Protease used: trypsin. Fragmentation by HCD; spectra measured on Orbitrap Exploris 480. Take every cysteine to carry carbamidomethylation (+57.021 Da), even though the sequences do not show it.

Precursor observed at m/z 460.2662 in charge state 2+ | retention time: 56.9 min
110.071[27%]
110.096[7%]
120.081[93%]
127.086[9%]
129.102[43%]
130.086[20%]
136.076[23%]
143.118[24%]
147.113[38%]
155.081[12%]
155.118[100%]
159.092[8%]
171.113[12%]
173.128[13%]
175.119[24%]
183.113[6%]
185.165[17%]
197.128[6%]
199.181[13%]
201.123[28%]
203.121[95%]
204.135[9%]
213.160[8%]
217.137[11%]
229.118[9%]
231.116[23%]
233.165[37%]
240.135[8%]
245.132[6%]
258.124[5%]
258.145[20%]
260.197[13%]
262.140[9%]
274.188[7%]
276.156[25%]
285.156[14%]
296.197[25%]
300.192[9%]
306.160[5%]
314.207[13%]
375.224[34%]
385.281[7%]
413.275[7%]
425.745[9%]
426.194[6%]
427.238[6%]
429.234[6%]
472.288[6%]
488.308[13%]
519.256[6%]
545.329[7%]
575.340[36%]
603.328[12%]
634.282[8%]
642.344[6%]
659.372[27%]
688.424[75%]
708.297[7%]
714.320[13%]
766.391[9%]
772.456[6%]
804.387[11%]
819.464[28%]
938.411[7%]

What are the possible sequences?
- FINGILDK	secure

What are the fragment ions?
120.08: F immonium, 129.10: y(1)-H2O, 130.09: y(1)-NH3, 147.11: y(1), 233.17: a(2), 262.14: y(2), 285.16: ING internal, 375.22: y(3), 488.31: y(4), 545.33: y(5), 642.34: y(6)-NH3, 659.37: y(6), 772.46: y(7)

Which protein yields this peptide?
Transcription antitermination protein NusB (nusB, A0A857DIT0), residues 126 to 133.

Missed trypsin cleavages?
No site was missed.

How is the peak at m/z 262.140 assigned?
Assignment for m/z 262.140: y(2), i.e. the last 2 residues (DK), charge 1+.

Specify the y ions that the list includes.
y1, y2, y3, y4, y5, y6 and y7.